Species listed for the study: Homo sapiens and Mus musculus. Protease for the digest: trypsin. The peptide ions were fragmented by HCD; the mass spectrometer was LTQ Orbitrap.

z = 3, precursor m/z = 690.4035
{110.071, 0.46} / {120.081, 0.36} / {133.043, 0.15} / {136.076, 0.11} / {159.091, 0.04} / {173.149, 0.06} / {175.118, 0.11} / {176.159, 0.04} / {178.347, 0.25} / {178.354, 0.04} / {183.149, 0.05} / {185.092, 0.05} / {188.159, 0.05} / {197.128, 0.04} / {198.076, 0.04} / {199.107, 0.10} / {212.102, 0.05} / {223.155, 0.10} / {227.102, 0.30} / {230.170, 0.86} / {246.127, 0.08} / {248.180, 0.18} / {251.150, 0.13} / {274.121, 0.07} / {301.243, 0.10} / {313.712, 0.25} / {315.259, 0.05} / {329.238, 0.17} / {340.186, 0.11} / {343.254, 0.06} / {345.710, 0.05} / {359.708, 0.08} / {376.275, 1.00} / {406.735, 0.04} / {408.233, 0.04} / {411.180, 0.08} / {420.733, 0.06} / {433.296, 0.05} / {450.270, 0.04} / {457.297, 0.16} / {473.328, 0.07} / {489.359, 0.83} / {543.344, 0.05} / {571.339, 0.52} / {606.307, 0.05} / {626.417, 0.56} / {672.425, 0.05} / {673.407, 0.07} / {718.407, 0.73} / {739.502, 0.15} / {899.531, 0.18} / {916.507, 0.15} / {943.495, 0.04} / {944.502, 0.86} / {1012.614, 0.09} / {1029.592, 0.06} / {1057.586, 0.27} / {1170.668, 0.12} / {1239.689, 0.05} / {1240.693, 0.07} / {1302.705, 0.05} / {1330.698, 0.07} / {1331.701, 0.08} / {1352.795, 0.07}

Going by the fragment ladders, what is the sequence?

At charge 3+, a precursor m/z of 690.4035 gives a neutral mass of 2068.189 Da.

y ladder as read from the C-terminus, with water plus a proton (19.018) as the base:
y1 376.275: +357.257 = K(+229.16)
y2 489.359: +113.084 = L/I
y3 626.417: +137.058 = H
y4 739.502: +113.085 = L/I
y5 899.531: +160.029 = C(+57.02)
y6 1012.614: +113.083 = L/I
From the final y ion to the whole peptide (MH+): 1056.58 = a gap that this step does not resolve

b ions read from the N-terminal end; the starting point is a proton (1.007):
b1 329.238: +328.231 = V with the terminal +229.16
b2 457.297: +128.059 = Q
b3 571.339: +114.042 = N
b4 718.407: +147.068 = F
b6 944.502: +226.095 = maybe E + P; order not shown
b7 1057.586: +113.084 = L/I
b8 1170.668: +113.082 = L/I
b9 1330.698: +160.030 = C(+57.02)

Combined: [TMT6plex]-VQNF<226.095>LLC[Carbamidomethyl]LHLK[TMT6plex]. These steps give only the mass of each gap. I and L are not distinguished.

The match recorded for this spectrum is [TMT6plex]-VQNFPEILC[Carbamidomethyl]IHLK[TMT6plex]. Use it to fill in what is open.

The gap of 226.095 is PE, calculated 226.095.
The peptide's calculated mass is 2068.191 Da.

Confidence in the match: 0.99
Identified fragments: 376.28 y1 | 489.36 y2 | 626.42 y3 | 313.71 y3 2+ | 739.50 y4 | 899.53 y5 | 450.27 y5 2+ | 1012.61 y6 | 329.24 b1 | 457.30 b2 | 571.34 b3 | 718.41 b4 | 944.50 b6 | 1057.59 b7 | 1170.67 b8 | 1330.70 b9 | 301.24 a1 | 543.34 a3 | 916.51 a6 | 1029.59 a7 | 1302.71 a9 | 199.11 internal PE-CO | 223.16 internal IH-CO | 227.10 internal PE | 246.13 internal LC[Carbamidomethyl]-CO | 251.15 internal IH | 274.12 internal LC[Carbamidomethyl] | 340.19 internal PEI | 411.18 internal C[Carbamidomethyl]IH | 110.07 immonium H | 120.08 immonium F | 133.04 immonium C(cam) | 230.17 tag ion | 1331.70 b9 M+1